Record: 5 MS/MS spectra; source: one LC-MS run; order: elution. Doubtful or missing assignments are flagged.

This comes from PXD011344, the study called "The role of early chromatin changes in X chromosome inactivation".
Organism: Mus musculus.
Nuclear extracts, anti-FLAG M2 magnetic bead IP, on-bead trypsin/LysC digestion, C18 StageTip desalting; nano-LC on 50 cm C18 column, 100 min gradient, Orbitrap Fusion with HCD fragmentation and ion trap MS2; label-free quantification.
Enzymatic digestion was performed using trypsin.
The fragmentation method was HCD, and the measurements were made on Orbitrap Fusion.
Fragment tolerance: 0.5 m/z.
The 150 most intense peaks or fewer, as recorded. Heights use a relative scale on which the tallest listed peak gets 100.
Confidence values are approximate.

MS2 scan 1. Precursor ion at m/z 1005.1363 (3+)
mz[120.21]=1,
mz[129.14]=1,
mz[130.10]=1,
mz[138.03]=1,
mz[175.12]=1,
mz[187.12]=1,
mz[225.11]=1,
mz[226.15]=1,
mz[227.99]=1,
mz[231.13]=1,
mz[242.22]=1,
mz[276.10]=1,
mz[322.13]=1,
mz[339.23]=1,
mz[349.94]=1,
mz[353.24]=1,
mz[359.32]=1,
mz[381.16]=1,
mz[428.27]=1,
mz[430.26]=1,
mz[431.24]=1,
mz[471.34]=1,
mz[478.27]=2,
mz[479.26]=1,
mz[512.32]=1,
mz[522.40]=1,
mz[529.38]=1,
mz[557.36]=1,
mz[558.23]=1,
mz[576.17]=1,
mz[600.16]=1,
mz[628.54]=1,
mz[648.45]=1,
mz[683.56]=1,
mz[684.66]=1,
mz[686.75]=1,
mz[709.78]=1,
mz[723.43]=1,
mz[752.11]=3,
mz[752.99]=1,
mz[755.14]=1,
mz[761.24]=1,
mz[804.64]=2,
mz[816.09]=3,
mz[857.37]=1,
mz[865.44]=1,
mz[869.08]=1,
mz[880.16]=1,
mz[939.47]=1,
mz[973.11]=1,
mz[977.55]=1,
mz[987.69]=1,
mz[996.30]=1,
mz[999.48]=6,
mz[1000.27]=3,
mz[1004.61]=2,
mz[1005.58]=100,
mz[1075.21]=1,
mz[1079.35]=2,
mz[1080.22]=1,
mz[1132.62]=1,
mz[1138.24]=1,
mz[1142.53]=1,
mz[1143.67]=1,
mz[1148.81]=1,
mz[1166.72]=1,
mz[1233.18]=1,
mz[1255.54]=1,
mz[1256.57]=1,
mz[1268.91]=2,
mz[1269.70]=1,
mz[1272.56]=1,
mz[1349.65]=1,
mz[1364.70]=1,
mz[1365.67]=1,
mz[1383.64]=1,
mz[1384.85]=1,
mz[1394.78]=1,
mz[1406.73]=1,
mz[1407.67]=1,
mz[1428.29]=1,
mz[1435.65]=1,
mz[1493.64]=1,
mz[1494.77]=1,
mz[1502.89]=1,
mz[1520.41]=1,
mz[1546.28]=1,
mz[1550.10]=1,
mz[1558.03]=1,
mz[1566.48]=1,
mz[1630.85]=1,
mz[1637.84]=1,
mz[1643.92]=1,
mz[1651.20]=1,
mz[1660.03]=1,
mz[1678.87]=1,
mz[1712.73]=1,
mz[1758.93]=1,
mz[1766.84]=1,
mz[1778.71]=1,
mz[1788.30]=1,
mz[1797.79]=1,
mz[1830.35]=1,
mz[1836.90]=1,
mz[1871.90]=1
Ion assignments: y1 175.12, y4 478.27, y8 865.44, y11 1138.24, y13 1349.65, y14 1406.73, y15 1493.64, y16++ 816.09, y17++ 880.16, y18 1871.90, y20++ 1079.35, b2 225.11, b3 381.16, b7 857.37, b8++ 522.40, b9 1142.53, b10 1255.54, b10++ 628.54, b11 1383.64, b13++ 804.64, b19++ 1075.21, b23++ 1268.91, b17-H2O++ 973.11, a3 353.24, precursor-H2O+++ 999.48, immonium F 120.21, y4 isotope 479.26, b9 isotope 1143.67, b10 isotope 1256.57, y14 isotope 1407.67, y15 isotope 1494.77
Interpretation: SHRTEMDWVLKHSGPNSADSANDGFVR 99%
Calculated monoisotopic mass: 3012.3897 Da | Bonds covered: 14 of 26 | From protein: Heterogeneous nuclear ribonucleoprotein F (Hnrnpf, Q9Z2X1) | Species: Mus musculus | Stretches of unproven order: S1-H2, T4-D7, P15-N16, S17-D19, S20-D23, G24-V26

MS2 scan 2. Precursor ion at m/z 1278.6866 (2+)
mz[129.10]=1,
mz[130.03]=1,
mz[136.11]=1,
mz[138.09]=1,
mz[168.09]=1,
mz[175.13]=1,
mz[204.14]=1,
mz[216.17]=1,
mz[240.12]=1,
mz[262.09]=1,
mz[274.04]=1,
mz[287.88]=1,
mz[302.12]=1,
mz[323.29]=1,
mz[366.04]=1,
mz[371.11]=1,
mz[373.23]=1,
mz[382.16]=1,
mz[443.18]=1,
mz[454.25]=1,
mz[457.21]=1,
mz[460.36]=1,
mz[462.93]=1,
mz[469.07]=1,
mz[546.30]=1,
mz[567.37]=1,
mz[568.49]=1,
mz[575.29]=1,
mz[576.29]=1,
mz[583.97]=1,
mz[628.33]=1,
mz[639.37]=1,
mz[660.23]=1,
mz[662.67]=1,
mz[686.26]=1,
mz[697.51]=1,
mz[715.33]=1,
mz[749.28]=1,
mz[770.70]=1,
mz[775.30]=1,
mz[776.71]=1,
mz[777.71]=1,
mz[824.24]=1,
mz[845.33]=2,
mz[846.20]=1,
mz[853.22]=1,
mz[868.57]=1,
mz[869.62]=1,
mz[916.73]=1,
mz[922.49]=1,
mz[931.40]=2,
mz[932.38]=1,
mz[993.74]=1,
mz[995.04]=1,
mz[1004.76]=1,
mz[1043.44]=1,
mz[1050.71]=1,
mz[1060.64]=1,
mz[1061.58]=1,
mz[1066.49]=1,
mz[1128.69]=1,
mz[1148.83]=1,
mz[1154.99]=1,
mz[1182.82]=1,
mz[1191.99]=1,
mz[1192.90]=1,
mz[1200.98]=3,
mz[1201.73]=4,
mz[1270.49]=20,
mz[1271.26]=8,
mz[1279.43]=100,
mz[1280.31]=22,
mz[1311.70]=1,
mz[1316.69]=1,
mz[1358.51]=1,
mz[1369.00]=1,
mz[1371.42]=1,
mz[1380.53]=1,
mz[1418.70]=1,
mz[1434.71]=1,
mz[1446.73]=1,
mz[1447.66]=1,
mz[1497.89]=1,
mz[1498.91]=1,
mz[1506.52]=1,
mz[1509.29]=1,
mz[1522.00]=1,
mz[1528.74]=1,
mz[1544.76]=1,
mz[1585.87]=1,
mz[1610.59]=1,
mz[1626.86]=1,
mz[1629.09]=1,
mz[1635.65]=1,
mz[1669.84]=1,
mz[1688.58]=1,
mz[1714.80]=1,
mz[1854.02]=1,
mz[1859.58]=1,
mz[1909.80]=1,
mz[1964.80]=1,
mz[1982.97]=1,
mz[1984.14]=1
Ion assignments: y2 262.09, y5 575.29, y8 931.40, y9 1060.64, y14++ 845.33, b8 868.57, precursor-NH3++ 1270.49, b8 isotope 869.62, y8 isotope 932.38, y9 isotope 1061.58
Interpretation: KLVIIEGDLERTEERAELAESR 90%
Calculated monoisotopic mass: 2555.3555 Da | Bonds covered: 5 of 21 | Stretches of unproven order: K1-D8, L9-E13, R15-E17, L18-E20, S21-R22

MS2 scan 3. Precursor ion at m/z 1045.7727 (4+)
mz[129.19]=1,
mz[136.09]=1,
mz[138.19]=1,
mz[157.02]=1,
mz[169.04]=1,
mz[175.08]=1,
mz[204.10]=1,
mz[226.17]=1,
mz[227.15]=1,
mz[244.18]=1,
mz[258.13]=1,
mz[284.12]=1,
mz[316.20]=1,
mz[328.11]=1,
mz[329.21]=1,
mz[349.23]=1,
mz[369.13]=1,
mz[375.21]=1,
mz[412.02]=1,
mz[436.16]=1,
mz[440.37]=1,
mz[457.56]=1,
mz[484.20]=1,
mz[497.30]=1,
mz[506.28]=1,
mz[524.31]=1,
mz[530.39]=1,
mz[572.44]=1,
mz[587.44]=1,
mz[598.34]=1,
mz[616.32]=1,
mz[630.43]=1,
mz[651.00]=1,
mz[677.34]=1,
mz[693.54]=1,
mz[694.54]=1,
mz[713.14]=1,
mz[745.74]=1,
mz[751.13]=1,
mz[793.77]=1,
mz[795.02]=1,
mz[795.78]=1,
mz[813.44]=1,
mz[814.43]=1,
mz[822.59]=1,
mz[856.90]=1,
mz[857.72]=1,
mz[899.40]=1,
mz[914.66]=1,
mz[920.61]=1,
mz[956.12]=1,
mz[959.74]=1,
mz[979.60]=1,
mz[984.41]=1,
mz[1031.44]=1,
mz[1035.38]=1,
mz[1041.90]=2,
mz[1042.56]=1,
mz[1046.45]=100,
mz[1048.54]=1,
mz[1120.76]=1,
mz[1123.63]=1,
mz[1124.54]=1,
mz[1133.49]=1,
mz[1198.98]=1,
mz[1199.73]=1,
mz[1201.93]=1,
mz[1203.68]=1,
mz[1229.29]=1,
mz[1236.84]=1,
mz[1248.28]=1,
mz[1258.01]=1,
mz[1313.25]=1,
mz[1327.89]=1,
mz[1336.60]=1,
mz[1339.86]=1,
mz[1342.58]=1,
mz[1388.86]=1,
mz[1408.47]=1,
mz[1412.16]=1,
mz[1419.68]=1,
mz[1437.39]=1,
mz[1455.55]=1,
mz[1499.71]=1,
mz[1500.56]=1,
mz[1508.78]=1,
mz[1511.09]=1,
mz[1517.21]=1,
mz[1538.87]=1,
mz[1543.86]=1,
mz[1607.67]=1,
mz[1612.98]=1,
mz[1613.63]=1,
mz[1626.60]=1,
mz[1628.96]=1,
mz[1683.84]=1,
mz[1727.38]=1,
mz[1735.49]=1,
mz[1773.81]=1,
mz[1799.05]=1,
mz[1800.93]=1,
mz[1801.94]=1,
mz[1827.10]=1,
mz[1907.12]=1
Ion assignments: y1 175.08, y8 822.59, y22+++ 795.02, y25++ 1313.25, y33+++ 1123.63, b5 587.44, b7 813.44, b8 914.66, b12++ 651.00, b13++ 694.54, b22++ 1124.54, y1-H2O 157.02, immonium Y 136.09
Interpretation: RPVSFPETPFAASPAGADRVPPYRQPSGSFSTPGSATYAR 90%
Calculated monoisotopic mass: 4179.0562 Da | Bonds covered: 10 of 39 | From protein: Signal-induced proliferation-associated 1-like protein 3 (Sipa1l3, G3X9J0) | Species: Mus musculus | Stretches of unproven order: R1-F5, P6-E7, P9-A12, P14-A15, G16-D18, R19-P22, Y23-T32, P33-A39

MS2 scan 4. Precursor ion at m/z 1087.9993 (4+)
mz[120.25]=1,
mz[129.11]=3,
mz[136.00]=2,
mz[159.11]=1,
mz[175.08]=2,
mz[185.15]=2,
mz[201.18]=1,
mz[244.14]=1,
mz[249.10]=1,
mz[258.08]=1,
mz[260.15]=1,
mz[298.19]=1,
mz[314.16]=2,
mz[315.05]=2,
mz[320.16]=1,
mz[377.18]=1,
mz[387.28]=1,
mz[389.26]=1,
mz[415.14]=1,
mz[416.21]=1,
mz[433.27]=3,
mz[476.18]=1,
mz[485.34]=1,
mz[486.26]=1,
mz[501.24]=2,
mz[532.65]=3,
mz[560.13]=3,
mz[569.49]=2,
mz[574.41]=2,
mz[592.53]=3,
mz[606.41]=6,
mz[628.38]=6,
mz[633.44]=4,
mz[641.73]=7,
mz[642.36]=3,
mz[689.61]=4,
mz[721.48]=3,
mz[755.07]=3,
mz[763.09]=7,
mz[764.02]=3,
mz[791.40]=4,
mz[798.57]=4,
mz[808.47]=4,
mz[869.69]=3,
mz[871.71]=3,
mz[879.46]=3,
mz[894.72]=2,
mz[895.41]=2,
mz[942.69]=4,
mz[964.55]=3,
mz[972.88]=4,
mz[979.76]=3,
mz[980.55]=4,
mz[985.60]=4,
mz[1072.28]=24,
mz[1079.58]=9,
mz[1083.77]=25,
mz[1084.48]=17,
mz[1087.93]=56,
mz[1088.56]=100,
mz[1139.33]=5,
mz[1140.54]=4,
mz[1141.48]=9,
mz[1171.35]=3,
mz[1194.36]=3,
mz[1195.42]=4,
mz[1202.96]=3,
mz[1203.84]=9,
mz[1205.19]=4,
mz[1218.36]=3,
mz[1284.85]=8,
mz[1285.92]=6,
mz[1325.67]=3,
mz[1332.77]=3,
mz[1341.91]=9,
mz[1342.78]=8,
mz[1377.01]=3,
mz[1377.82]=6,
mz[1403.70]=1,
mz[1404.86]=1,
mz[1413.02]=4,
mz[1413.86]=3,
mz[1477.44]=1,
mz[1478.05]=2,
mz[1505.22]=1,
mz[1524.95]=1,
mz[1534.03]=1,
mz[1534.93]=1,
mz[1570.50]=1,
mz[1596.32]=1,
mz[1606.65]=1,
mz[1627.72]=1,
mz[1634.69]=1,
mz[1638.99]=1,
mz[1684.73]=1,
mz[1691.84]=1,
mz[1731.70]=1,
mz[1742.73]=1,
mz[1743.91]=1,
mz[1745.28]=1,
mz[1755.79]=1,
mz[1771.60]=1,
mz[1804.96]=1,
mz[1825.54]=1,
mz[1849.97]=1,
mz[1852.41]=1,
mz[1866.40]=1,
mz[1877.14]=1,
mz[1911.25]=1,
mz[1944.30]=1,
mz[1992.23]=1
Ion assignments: y1 175.08, y3 377.18, y18+++ 721.48, y19++ 1139.33, y20++ 1203.84, y21++ 1284.85, y22++ 1341.91, y22+++ 895.41, y23++ 1377.82, y24++ 1413.02, y24+++ 942.69, y26++ 1534.03, b2 260.15, b3 416.21, b8++ 532.65, b9++ 606.41, b10++ 641.73, b13++ 798.57, b16++ 972.88, b27+++ 1072.28, b9-NH3 1194.36, precursor-H2O++++ 1083.77, immonium F 120.25, immonium Y 136.00
Interpretation: QMREM[+15.9949]EENFALEAANYEDTIGRLQDEIQNMKEEMAR 80%; or QM[+15.9949]REMEENFALEAANYEDTIGRLQDEIQNMKEEMAR 15%
Localization is not certain.
From protein: Vimentin (Vim, Q3TFD9) | Species: Mus musculus

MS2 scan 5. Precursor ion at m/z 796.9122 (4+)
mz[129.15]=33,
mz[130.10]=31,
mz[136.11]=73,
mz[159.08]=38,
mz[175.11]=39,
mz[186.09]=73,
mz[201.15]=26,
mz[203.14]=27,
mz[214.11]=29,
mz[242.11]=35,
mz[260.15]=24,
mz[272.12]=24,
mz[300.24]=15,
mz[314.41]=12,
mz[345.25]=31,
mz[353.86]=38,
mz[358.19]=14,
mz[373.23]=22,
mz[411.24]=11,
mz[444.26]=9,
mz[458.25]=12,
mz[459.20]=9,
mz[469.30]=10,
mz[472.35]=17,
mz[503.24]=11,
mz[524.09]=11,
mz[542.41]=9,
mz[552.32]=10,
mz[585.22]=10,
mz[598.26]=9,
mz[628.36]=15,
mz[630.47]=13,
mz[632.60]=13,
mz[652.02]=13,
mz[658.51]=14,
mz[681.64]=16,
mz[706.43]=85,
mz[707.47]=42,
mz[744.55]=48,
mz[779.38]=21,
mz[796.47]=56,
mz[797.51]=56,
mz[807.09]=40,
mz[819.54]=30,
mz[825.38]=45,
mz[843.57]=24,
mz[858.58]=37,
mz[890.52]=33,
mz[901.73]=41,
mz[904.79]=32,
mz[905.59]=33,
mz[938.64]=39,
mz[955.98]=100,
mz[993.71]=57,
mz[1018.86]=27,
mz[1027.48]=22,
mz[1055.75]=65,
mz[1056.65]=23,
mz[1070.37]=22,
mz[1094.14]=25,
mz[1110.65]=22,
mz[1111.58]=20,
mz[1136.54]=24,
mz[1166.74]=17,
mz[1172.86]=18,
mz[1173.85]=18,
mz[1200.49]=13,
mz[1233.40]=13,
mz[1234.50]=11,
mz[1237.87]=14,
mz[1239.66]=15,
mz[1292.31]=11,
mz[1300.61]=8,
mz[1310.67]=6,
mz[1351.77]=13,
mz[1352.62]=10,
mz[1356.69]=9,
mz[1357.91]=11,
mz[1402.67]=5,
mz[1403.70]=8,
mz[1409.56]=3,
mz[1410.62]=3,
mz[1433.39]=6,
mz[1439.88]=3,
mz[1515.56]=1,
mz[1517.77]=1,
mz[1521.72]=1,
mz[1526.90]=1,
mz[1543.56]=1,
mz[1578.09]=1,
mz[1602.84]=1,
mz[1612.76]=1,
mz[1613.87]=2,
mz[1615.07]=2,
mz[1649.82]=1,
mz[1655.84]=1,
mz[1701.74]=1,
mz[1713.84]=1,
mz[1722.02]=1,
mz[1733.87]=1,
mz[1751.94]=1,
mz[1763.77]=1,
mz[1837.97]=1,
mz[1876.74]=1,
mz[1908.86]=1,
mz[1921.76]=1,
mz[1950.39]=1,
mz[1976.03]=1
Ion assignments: y1 175.11, y3++ 201.15, y6 706.43, y6++ 353.86, y7 819.54, y8 890.52, y10 1110.65, y12 1402.67, y14++ 807.09, b2 203.14, b3 260.15, b4 373.23, b3-H2O 242.11, b6-H2O 585.22, b28-H2O++ 1439.88, a5 444.26, y4 or b5 472.35, y25+++ or b26+++ 904.79, y11 or b24++ 1239.66, y25++ or b26++ 1356.69, immonium Y 136.11, y6 isotope 707.47
Interpretation: TTGIVMDSGDGVTHTVPIYEGYALPHAILR picked at isotope +1 90%
Calculated monoisotopic mass: 3182.6070 Da | Bonds covered: 11 of 29 | Stretches of unproven order: V5-V16, P17-I18, Y19-E20, G21-Y22, P25-A27